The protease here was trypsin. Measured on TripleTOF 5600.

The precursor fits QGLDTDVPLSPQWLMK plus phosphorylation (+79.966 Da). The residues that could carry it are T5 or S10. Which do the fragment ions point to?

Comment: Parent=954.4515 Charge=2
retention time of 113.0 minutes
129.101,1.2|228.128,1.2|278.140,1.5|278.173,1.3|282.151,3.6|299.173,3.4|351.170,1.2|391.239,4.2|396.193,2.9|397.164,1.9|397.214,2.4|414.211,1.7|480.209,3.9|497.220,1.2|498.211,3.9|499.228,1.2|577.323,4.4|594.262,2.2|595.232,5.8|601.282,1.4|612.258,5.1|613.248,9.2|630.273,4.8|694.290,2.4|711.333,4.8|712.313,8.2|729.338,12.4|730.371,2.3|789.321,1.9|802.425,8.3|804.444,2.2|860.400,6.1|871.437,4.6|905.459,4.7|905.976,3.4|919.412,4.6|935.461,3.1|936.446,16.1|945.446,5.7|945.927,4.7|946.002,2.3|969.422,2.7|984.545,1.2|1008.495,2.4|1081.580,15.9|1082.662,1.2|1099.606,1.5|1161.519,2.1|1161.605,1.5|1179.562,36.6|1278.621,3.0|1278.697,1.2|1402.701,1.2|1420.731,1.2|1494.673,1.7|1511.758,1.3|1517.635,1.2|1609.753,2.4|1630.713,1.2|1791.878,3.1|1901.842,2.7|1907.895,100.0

On the basis of b6 at 630.273, b7 at 729.338 and y9 at 1179.562, the site that fits is S10, not T5. S10 bears the modification, and the peptide is QGLDTDVPLS[+79.9663]PQWLMK.

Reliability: near certain, 99%
Assigned peaks: 129.101 -> y1-18, 299.173 -> b3, 391.239 -> y3, 396.193 -> b4-18, 397.164 -> b4-17, 498.211 -> b5-17, 577.323 -> y4, 612.258 -> b6-18, 613.248 -> b6-17, 630.273 -> b6, 711.333 -> b7-18, 712.313 -> b7-17, 729.338 -> b7, 802.425 -> y6, 871.437 -> y7-98, 905.459 -> p-98(2+), 945.446 -> p-18(2+), 945.927 -> p-17(2+), 969.422 -> y7, 984.545 -> y8-98, 1008.495 -> b10-98, 1081.580 -> y9-98, 1179.562 -> y9, 1278.621 -> y10, 1511.758 -> y13-98, 1609.753 -> y13, 1907.895 -> p